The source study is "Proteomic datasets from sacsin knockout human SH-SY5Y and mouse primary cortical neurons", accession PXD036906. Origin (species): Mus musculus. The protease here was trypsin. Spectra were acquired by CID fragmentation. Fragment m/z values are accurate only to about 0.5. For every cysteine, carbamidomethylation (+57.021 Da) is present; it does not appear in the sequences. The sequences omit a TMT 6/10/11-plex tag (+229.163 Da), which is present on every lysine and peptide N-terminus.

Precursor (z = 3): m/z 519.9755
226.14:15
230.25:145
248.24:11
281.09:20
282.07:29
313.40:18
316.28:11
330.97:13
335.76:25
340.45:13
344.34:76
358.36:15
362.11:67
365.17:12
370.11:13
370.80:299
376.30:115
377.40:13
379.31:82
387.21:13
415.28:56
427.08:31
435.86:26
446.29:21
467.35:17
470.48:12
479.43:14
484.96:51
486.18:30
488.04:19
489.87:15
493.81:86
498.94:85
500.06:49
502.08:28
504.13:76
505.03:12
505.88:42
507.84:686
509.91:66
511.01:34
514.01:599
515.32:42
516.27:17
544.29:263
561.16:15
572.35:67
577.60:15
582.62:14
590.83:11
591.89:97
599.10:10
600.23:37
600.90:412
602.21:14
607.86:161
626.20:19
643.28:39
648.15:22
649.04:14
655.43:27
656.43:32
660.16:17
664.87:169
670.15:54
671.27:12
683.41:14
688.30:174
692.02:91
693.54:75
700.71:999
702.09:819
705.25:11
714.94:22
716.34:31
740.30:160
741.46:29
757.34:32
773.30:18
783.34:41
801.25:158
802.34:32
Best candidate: NAEGSLPQRK, probability 0.99
PTMs: only the fixed ones
Formula: C61[13C]8H118N18[15N]2O20
Matched intensity: 32%
Bond coverage: 6 of 9
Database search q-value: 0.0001
Neutral mass: 1556.905 Da
Labelled peaks: 376.30 [y1+], 757.34 [y4+], 379.31 [y4++], 435.86 [y5++], 507.84 [y7++], 572.35 [y8++], 607.86 [y9++], 344.34 [b1+], 415.28 [b2+], 544.29 [b3+], 688.30 [b5+], 801.25 [b6+], 591.89 [b9++], 740.30 [y4-NH3+], 498.94 [y7-H2O++], 377.40 [y1+ 13C], 741.46 [y4-NH3+ 13C], 802.34 [b6+ 13C]